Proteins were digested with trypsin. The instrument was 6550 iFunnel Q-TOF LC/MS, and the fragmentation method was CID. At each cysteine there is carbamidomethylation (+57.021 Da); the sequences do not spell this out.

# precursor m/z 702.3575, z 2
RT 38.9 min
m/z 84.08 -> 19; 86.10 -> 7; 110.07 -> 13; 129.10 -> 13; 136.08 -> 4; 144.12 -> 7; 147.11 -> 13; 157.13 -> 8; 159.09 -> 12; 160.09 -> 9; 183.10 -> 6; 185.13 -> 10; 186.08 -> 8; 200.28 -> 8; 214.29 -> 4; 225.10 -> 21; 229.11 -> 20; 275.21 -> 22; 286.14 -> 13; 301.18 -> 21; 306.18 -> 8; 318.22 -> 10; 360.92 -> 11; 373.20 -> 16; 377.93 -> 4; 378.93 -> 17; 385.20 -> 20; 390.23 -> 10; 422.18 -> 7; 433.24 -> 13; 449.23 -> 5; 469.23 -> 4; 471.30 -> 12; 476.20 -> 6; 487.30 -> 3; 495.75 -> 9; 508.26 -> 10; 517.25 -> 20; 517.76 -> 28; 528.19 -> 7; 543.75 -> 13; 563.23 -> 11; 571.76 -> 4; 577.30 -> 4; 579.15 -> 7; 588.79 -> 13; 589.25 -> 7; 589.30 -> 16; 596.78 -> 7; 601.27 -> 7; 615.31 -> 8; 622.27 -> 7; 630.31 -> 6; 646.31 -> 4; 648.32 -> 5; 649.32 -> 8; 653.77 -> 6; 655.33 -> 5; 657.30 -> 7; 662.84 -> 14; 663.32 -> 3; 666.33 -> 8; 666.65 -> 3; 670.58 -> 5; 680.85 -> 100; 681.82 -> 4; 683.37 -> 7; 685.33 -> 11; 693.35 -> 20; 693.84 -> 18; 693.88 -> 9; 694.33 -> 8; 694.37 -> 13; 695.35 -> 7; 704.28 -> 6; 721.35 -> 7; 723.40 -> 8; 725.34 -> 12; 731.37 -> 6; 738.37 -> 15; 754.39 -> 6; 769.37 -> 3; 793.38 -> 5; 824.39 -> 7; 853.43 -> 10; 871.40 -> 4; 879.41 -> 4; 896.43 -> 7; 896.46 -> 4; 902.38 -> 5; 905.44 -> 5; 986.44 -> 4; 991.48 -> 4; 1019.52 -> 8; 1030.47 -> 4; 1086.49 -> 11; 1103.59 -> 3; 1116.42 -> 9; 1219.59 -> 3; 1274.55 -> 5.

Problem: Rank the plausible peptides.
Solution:
#1 LAWHSAGTFDK[Carbamyl]K (probable, 85%)

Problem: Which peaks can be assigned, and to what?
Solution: {"y1": 147.11, "y2": 318.22, "y3": 433.24, "y6": 738.37, "y8": 896.46, "y9^2": 517.25, "y10": 1219.59, "b2": 185.13, "b4": 508.26, "b6": 666.33, "b8": 824.39, "b10": 1086.49, "b10^2": 543.75, "y2-NH3": 301.18, "y6-NH3": 721.35, "y8-NH3": 879.41, "b6-H2O": 648.32, "a2": 157.13, "p-H2O^2": 693.35, "p-NH3^2": 693.84, "K-NH3 immonium": 84.08, "L/I immonium": 86.10, "H immonium": 110.07, "W immonium": 159.09}

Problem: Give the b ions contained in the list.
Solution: b2, b4, b6, b8 and b10.